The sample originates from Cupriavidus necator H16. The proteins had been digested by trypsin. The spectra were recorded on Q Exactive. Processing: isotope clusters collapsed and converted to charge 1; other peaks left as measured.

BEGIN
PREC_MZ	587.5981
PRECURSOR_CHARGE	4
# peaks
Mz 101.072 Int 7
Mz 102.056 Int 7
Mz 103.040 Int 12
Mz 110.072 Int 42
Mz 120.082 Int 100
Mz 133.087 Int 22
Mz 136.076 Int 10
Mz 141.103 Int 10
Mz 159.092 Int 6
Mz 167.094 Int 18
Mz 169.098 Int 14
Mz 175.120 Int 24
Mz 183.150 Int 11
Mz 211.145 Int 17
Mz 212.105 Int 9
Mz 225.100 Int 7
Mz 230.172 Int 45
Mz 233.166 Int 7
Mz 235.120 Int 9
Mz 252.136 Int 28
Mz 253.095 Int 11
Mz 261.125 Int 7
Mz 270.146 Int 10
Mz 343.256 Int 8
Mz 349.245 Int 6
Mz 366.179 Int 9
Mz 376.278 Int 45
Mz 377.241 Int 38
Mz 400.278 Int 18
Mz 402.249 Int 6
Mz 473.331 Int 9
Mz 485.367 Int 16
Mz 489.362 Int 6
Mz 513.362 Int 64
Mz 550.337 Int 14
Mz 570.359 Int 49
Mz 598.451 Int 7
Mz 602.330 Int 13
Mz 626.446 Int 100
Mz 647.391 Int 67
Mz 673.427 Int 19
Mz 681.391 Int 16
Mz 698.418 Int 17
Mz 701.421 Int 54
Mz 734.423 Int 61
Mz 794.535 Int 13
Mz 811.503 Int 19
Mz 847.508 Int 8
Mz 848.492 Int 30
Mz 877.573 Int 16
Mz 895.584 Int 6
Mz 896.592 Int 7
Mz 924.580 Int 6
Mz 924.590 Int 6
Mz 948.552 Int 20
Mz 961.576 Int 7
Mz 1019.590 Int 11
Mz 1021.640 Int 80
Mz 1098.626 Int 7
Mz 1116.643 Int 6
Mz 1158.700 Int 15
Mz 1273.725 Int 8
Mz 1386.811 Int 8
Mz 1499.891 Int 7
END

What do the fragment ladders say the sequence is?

The 4+ precursor ion, m/z 587.5981, has neutral mass 2346.363 Da.

y series read C-terminus first; origin at water plus a proton (19.018):
y1 376.278: +357.260 = K(+229.16)
y2 570.359: +194.081 = H(+57.02)
y3 698.418: +128.059 = Q
y4 811.503: +113.085 = L/I
y5 924.580: +113.077 = L/I
y6 1021.640: +97.060 = P
y7 1158.700: +137.060 = H
y8 1273.725: +115.025 = D
y9 1386.811: +113.086 = L/I
y10 1499.891: +113.080 = L/I
Whole peptide (MH+) minus the last y ion: 847.48 = an open gap

Take a proton (1.007) as the start and read the b series from the N-terminus:
b1 377.241: +376.234 = F with the terminal +229.16
b? 701.421: +324.180 = an open gap
b? 848.492: +147.071 = F
b? 961.576: +113.084 = L/I

That gives [TMT6plex]-F[gap 324.180]FLLDHPLLQH[Carbamidomethyl]K[TMT6plex]; these steps do not settle the rest. Read L as L or I.

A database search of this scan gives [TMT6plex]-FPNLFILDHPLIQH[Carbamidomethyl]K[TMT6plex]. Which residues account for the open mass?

324.180 = PNL (calculated 324.180)
The whole peptide comes to 2346.362 Da, against 2346.363 measured.

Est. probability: 0.90
Assignments: 101.072 = imm(Q); 110.072 = imm(H); 120.082 = imm(F); 183.150 = int(PL-28); 211.145 = int(PL); 212.105 = int(PN); 225.100 = int(DH-28); 230.172 = tag ion; 235.120 = int(HP); 253.095 = int(DH); 349.245 = a1; 366.179 = int(LDH); 376.278 = y1; 377.241 = b1; 570.359 = y2; 673.427 = a4; 681.391 = y3-17; 698.418 = y3; 701.421 = b4; 811.503 = y4; 848.492 = b5; 924.580 = y5; 961.576 = b6; 1021.640 = y6; 1158.700 = y7; 1273.725 = y8; 1386.811 = y9; 1499.891 = y10